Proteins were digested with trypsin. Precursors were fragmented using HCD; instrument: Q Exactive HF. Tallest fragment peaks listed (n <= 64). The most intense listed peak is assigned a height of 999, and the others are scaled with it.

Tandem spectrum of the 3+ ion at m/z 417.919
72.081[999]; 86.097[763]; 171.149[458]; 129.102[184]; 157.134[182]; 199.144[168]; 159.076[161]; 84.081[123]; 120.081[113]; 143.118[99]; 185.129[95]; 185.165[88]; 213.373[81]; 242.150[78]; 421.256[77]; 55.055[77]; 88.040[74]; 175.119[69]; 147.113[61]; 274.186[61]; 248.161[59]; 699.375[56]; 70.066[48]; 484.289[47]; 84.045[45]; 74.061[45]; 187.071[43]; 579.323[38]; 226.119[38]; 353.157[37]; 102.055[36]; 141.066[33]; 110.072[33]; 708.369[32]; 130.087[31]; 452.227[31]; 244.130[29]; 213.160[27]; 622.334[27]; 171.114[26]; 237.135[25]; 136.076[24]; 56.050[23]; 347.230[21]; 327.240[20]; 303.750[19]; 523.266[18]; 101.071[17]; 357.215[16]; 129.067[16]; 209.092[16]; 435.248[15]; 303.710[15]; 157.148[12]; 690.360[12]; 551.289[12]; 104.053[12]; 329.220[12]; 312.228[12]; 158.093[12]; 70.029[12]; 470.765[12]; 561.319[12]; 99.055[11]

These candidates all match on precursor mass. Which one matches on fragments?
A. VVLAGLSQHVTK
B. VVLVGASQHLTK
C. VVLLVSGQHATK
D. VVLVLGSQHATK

It is A, VVLAGLSQHVTK. Matched b and y ions stand at 10 for A, 6 for B, 6 for C and 6 for D.

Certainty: secure, 99%
Ion assignments: 72.08 [immonium V]; 74.06 [y1^2+]; 84.05 [immonium Q-NH3]; 84.08 [immonium K-NH3]; 86.10 [immonium L/I]; 101.07 [immonium Q]; 110.07 [immonium H]; 129.07 [int(AG)]; 129.10 [y1-H2O]; 130.09 [y1-NH3]; 143.12 [int(GL-CO)]; 147.11 [y1]; 157.13 [int(LA-CO)]; 171.11 [int(GL)]; 171.15 [a2]; 185.13 [int(LA)]; 185.17 [int(VL-CO)]; 199.14 [b2]; 213.16 [int(VL)]; 237.14 [int(HV)]; 242.15 [int(LAG)]; 248.16 [y2]; 312.23 [b3]; 329.22 [y3-H2O]; 347.23 [y3]; 353.16 [int(SQH)]; 435.25 [y8^2+]; 452.23 [int(SQHV)]; 470.77 [y9^2+]; 484.29 [y4]; 699.38 [y6]